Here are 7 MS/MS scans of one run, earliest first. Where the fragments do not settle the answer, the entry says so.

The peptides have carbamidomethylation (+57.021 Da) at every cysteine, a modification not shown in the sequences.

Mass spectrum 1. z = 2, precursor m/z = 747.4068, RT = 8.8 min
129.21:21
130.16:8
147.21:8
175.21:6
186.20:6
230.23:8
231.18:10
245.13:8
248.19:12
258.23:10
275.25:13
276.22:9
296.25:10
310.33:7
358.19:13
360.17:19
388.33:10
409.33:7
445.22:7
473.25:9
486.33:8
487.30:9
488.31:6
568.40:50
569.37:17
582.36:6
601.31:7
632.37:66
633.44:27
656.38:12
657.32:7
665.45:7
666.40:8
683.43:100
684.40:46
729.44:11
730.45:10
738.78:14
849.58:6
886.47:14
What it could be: unidentified
Observed mass: 1492.799 Da

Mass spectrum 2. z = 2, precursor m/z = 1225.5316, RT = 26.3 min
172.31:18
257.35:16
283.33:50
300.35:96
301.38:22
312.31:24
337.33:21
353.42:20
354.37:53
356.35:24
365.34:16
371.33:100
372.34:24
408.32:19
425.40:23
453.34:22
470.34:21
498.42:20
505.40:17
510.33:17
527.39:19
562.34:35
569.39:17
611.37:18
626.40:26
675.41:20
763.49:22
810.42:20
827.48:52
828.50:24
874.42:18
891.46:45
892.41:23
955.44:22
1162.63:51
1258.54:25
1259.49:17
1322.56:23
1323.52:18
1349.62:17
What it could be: unassigned
Observed mass: 2449.049 Da

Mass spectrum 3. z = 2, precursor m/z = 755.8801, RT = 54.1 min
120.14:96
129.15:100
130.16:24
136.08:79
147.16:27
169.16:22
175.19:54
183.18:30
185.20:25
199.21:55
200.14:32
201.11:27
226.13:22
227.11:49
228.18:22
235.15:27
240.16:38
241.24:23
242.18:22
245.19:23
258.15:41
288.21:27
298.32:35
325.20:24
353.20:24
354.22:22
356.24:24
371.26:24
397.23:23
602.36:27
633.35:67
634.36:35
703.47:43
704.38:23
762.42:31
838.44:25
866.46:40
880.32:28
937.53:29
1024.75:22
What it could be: unidentified
Observed mass: 1509.746 Da

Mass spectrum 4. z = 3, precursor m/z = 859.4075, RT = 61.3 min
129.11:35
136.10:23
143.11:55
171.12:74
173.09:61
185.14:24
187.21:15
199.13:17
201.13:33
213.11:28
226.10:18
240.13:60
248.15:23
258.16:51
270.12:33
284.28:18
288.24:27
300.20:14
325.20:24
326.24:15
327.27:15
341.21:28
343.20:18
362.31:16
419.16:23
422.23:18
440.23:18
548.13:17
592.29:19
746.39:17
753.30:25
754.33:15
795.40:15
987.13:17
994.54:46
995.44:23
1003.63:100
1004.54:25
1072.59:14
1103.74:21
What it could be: unknown
Observed mass: 2575.201 Da

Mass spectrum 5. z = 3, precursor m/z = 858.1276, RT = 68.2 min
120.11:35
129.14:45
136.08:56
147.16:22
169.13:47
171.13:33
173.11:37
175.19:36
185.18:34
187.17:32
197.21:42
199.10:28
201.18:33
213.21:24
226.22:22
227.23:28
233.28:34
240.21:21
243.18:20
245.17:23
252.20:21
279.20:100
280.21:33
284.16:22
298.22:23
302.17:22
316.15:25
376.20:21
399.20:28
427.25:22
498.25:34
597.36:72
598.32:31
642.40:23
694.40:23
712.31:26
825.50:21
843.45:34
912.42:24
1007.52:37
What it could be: unknown
Observed mass: 2571.361 Da

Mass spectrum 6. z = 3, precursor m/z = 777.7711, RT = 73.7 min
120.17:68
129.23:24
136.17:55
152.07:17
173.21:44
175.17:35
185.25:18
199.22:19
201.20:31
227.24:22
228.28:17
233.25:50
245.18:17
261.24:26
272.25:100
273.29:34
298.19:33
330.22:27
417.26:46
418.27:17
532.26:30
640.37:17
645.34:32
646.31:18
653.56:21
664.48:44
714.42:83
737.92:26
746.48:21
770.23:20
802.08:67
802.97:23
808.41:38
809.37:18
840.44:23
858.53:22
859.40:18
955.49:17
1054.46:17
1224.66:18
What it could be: not identified
Observed mass: 2330.291 Da

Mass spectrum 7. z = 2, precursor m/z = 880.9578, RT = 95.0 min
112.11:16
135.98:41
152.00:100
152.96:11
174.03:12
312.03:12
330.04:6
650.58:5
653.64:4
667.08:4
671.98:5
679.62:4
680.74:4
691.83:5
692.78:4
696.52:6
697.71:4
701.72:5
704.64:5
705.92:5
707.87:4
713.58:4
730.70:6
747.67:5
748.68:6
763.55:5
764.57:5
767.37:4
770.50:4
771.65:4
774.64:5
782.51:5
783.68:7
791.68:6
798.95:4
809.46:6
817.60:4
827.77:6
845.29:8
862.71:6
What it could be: unidentified
Observed mass: 1759.901 Da

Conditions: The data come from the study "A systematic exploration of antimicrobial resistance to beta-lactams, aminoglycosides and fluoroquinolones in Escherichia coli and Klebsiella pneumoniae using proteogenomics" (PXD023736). Source organism: Escherichia coli. Experimental condition: material: cell pellet; medium: Mueller-Hinton II broth; time: overnight culture. Protein digestion was performed with trypsin. For these measurements the instrument was Orbitrap Fusion Lumos and fragmentation was done by HCD. Low-resolution MS/MS; allow 0.5 m/z on fragment masses.